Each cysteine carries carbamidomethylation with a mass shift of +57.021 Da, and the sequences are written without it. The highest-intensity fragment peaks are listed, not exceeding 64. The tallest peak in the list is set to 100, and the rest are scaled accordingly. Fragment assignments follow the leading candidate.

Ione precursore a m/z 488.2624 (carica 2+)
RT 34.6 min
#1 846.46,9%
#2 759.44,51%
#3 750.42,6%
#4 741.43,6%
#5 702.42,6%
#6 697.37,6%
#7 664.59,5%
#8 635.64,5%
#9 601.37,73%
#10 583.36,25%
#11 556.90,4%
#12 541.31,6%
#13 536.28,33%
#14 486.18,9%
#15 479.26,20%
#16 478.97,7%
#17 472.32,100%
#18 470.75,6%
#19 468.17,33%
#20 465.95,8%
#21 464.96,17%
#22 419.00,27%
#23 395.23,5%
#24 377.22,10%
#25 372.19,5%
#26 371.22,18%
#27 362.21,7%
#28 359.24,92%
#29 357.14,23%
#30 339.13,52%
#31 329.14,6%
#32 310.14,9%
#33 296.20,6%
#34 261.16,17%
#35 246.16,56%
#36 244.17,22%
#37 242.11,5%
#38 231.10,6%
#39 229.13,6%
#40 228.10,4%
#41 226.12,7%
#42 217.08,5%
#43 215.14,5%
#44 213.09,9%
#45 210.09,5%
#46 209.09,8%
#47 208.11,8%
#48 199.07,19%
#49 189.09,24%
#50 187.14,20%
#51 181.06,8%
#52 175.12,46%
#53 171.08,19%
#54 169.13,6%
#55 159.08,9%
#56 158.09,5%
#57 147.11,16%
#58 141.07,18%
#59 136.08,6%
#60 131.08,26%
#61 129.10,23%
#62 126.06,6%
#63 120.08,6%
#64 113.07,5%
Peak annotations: 472.32 is y4, 359.24 is y3, 601.37 is y5, 246.16 is y2, 759.44 is y7, 175.12 is y1, 131.08 is GT-CO internal, 583.36 is y5-H2O, 189.09 is a2, 357.14 is b4-H2O, 199.07 is b2-H2O, 371.22 is y7-H2O^2, 141.07 is GT-H2O internal, 159.08 is GT internal, 213.09 is TE-H2O internal, 486.18 is b5-H2O, 846.46 is y8, 231.10 is TE internal, 702.42 is y6, 229.13 is y2-NH3, 741.43 is y7-H2O, 217.08 is b2, 158.09 is y1-NH3
Peptide call: ESGTELLAR - good, 90%
Elemental formula: C40H70N12O16
Theoretical neutral mass: 974.5033 Da
Mass error: +7.1 ppm
Matched intensity: 57%
Backbone bonds with an ion: 8 of 8
Protein match: DNA repair protein XRCC2 (XRCC2, O43543)
Taxon: Homo sapiens
Order taken from the database: none

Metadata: In terms of species, the sample is from Homo sapiens. The technique used to fragment the peptides was HCD.